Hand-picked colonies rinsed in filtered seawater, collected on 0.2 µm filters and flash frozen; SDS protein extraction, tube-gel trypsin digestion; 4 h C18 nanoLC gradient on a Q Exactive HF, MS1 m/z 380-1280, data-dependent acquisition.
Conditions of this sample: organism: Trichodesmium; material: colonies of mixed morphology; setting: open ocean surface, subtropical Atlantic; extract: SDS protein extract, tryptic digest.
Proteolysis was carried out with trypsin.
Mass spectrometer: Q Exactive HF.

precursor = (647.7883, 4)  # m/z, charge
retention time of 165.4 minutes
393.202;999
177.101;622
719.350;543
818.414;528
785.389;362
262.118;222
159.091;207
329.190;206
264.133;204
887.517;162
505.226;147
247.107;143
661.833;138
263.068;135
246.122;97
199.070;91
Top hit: M(ox)DSDC(cam)WDVQLKFFDPENNRR (0.60)
Peak labels: {"785.389": "y6", "393.202": "y6(2+)", "661.833": "y10(2+)", "263.068": "b2", "199.070": "b2-64", "159.091": "imm(W)"}